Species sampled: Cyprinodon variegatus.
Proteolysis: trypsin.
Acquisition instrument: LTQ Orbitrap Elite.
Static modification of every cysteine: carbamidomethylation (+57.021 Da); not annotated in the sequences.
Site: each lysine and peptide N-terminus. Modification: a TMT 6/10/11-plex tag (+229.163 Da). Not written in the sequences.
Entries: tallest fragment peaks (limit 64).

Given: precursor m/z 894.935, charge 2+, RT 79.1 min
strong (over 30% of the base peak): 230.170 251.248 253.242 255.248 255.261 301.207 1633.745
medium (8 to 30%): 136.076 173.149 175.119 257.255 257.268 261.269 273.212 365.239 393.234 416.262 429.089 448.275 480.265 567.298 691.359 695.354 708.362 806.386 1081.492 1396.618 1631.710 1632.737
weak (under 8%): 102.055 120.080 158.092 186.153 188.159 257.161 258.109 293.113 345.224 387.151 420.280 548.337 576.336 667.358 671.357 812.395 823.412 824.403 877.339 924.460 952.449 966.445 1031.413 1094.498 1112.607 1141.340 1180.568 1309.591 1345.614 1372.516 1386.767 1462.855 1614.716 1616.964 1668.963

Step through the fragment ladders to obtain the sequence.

A precursor at m/z 894.935 with charge 2+ means a neutral mass of 1787.855 Da.

y series, read from the C-terminus, beginning at water plus a proton (19.018):
y1 175.119: +156.101 = R
y3 345.224: +170.105 = a gap consistent with A + V, or G + L/I
y4 416.262: +71.038 = A
y6 708.362: +292.100 = a gap consistent with E + Y
y8 966.445: +258.083 = perhaps E + E
y9 1094.498: +128.053 = Q
y11 1309.591: +215.093 = a gap consistent with N + T, or Q + S
y12 1396.618: +87.027 = S
End of the y ladder to MH+: 392.24 = Y with the terminal +229.16

Beginning at a proton (1.007), read the b ions from the N-terminus:
b1 393.234: +392.227 = Y with the terminal +229.16
b2 480.265: +87.031 = S
b3 567.298: +87.033 = S
b4 695.354: +128.056 = Q
b5 823.412: +128.058 = Q
b6 952.449: +129.037 = E
b7 1081.492: +129.043 = E

Partial sequence: YSSQQEE(292.100 Da)A(170.105 Da)R.

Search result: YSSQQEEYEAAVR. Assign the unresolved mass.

The gap of 292.100 is YE, calculated 292.106.
The gap of 170.105 is AV, calculated 170.106.
Peptide mass: 1787.853 Da (calculated).

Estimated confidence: very strong
Fragment assignments:
- imm. E, 102.055
- imm. Y, 136.076
- y1-NH3, 158.092
- y1, 175.119
- tag ion, 230.170
- y2-NH3, 257.161
- y3, 345.224
- a1, 365.239
- int QEE, 387.151
- b1, 393.234
- y4, 416.262
- b2, 480.265
- b3, 567.298
- a4, 667.358
- b4, 695.354
- y6, 708.362
- b5-NH3, 806.386
- b5, 823.412
- a6, 924.460
- b6, 952.449
- y8, 966.445
- b7, 1081.492
- y9, 1094.498
- y11, 1309.591
- y12, 1396.618